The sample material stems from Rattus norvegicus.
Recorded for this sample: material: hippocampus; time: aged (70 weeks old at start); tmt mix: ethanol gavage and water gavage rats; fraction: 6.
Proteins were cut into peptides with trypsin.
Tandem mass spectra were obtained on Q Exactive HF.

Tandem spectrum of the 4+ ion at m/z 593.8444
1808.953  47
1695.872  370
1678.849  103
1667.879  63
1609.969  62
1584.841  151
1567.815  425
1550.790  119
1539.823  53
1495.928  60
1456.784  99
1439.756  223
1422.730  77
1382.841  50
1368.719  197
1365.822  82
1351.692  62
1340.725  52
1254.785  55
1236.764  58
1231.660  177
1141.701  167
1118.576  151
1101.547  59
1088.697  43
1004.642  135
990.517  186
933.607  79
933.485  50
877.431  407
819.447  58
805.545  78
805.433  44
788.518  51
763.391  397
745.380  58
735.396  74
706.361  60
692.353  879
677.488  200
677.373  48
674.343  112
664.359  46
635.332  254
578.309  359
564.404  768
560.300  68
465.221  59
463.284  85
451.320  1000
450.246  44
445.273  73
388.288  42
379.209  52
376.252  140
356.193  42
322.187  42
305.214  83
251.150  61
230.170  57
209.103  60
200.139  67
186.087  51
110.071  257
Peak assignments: y1 +K(tmtpro) (451.320) | y2 +L (564.404) | y3 +L (677.488) | y4 +Q (805.545) | y5 +Q (933.607) | y6 +A (1004.642) | y7 +H (1141.701) | y8 +L (1254.785) | y9 +Q (1382.841) | y10 +I (1495.928) | y11 +N (1609.969) | b1 +(tmtpro)-A (376.252) | b2 +S (463.284) | b3 +D (578.309) | b4 +G (635.332) | b5 +G (692.353) | b6 +A (763.391) | b7 +N (877.431) | b8 +I (990.517) | b9 +Q (1118.576) | b10 +L (1231.660) | b11 +H (1368.719) | b12 +A (1439.756) | b13 +Q (1567.815) | b14 +Q (1695.872) | b15 +L (1808.953) | y4-17 (788.518) | y9-17 (1365.822) | b2-18 (445.273) | b3-18 (560.300) | b5-18 (674.343) | b6-18 (745.380) | b9-17 (1101.547) | b11-17 (1351.692) | b12-17 (1422.730) | b13-17 (1550.790) | b14-17 (1678.849) | a5 (664.359) | a6 (735.396) | a11 (1340.725) | a13 (1539.823) | a14 (1667.879) | int(AN) (186.087) | int(HA) (209.103) | int(LH) (251.150) | int(LHA) (322.187) | int(NIQ) (356.193) | int(QLH) (379.209) | int(QLHA) (450.246) | int(HAQQ) (465.221) | H immonium (110.071) | tag ion (305.214)
Call: (tmtpro)-ASDGGANIQLHAQQLLK(tmtpro) - 0.99
Modified residues: a TMTpro tag on the N-terminus and a TMTpro tag on K17; Molecular formula: C91[13C]14H176N26[15N]4O31; Calculated monoisotopic mass: 2371.3469 Da; Precursor error: +0.7 ppm; Matched intensity: 92%; Backbone bonds with an ion: 16 of 16; Residues whose order the peaks leave open: none